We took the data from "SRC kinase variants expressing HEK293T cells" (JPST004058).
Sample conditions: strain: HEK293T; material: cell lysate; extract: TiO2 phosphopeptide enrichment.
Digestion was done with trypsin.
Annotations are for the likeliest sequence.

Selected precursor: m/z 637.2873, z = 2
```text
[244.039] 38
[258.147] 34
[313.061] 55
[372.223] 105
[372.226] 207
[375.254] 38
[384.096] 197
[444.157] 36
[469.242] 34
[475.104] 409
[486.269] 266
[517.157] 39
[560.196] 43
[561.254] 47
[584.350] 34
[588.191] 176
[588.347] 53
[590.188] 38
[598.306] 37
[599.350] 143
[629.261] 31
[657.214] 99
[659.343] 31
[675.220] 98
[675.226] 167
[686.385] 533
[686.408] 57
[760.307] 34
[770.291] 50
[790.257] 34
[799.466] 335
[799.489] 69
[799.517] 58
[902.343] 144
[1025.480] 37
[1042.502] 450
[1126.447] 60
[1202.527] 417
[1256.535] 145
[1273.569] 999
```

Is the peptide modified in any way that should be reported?
Yes. Modification entry: carbamidomethylation on C2 and phosphorylation on Y3.

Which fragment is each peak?
372.223 = y3 +PQK | 486.269 = y4 +N | 599.350 = y5 +I | 686.385 = y6 +S | 799.466 = y7 +L | 1042.502 = y8 +Y(+79.97) | 1202.527 = y9 +C(+57.02) | 475.104 = b3 +AC(+57.02)Y(+79.97) | 588.191 = b4 +L | 675.220 = b5 +S | 902.343 = b7 +IN | 258.147 = y2-NH3 | 469.242 = y4-NH3 | 1025.480 = y8-NH3 | 657.214 = b5-H2O | 770.291 = b6-H2O | 560.196 = a4 | 1273.569 = parent

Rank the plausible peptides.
{"AC(+57.02)Y(+79.97)LSINPQK": 0.99}